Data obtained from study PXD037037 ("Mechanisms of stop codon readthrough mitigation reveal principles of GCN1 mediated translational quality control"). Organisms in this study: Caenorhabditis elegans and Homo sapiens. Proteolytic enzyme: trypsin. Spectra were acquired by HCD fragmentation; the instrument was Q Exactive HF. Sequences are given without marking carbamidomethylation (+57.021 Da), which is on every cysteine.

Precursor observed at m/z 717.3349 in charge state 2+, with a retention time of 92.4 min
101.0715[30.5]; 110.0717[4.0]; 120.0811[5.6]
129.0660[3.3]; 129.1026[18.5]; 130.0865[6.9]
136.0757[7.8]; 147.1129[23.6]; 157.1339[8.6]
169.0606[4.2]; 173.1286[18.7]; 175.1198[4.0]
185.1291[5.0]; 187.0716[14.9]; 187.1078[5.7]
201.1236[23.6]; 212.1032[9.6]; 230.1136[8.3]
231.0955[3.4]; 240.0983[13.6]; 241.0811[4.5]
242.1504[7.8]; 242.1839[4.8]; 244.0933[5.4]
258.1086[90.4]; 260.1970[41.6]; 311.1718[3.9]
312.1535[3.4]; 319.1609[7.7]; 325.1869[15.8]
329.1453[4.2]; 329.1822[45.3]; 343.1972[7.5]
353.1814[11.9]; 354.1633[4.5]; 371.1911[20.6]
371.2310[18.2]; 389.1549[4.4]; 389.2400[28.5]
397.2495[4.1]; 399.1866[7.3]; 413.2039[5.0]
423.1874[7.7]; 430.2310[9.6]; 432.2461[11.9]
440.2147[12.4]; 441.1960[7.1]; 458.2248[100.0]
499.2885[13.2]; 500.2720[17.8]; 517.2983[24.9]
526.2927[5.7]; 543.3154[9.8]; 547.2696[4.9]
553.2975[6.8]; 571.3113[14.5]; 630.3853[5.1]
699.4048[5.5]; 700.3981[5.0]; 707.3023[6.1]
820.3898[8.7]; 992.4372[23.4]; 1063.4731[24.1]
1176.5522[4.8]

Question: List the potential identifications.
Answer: EGAIAGDLCDLGDK
Assignment confidence: 99%

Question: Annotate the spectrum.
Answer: 129.1026 = y(1)-H2O | 130.0865 = y(1)-NH3 | 147.1129 = y(1) | 169.0606 = b(2)-H2O | 187.0716 = b(2) | 230.1136 = a(3) | 240.0983 = b(3)-H2O | 242.1504 = int GAI | 244.0933 = int AGD | 258.1086 = b(3) | 319.1609 = y(3) | 343.1972 = a(4) | 353.1814 = b(4)-H2O | 371.1911 = b(4) | 432.2461 = y(4) | 547.2696 = y(5) | 707.3023 = y(6) | 820.3898 = y(7) | 992.4372 = y(9) | 1063.4731 = y(10) | 1176.5522 = y(11)

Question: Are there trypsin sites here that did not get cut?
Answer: Zero.

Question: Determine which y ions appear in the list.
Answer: y1, y3, y4, y5, y6, y7, y9, y10 and y11.

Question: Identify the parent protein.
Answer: Peptidase M24 domain-containing protein (CELE_W08E12.7, Q9N5B3, Caenorhabditis elegans), residues 52 to 65.